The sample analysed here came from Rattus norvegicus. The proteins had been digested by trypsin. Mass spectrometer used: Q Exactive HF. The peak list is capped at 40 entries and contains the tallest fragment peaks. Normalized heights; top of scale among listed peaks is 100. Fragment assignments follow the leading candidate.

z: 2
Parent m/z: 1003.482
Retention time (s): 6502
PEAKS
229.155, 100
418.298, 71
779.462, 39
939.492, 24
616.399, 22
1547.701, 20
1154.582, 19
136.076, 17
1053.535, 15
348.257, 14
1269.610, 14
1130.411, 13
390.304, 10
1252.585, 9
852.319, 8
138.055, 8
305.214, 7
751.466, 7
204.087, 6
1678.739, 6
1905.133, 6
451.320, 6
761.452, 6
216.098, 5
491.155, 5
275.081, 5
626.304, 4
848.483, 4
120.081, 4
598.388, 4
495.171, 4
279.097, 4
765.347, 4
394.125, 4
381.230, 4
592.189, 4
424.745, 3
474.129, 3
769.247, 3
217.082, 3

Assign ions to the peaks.
y2 +PL (229.16); b1 +(tmtpro)-L (418.30); b3 +PT (616.40); b4 +Y (779.46); b5 +C(cam) (939.49); b6 +N (1053.54); b7 +T (1154.58); b8 +D (1269.61); b10 +YD (1547.70); b11 +M (1678.74); b3-H2O (598.39); b4-H2O (761.45); b8-NH3 (1252.59); a1 (390.30); a4 (751.47); NT internal (216.10); TD internal (217.08); C(cam)N internal (275.08); DY internal (279.10); DYD internal (394.13); C(cam)NTD internal (491.16); TDYD internal (495.17); Imm-Y (136.08); cleaved tag (305.21)

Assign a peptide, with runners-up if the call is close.
(tmtpro)-LPTYC(cam)NTDYDMVPL
Match confidence: confident, 99%

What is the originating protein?
Alpha-1-inhibitor 3 (A1i3, P14046), residues 674 to 687 (other genes whose proteins hold it: 1).